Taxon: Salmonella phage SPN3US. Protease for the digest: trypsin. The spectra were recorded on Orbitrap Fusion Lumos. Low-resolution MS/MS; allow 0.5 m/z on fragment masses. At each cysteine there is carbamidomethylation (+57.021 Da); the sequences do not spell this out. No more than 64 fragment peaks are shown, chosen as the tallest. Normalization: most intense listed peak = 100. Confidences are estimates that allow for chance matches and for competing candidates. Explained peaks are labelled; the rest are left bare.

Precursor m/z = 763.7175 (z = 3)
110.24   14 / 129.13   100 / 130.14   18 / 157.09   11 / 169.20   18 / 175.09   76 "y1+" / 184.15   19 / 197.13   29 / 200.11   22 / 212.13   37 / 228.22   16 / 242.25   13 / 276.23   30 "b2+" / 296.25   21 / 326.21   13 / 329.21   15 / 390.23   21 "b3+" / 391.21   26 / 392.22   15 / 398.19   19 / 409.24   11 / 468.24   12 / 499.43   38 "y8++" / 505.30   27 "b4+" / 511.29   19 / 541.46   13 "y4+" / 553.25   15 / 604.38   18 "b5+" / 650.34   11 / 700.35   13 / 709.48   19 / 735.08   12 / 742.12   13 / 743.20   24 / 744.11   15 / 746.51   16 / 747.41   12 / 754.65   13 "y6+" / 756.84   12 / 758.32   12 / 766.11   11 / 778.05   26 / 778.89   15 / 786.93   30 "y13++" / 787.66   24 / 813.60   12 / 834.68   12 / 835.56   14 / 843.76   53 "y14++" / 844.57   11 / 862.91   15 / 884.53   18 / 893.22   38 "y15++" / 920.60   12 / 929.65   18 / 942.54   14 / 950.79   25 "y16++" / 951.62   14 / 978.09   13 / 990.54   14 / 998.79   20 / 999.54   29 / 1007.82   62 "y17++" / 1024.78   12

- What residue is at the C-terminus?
  R, arginine.

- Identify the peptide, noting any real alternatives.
  M[+15.9949]KNDVISPEFDENGRPLRR (confidence 99%)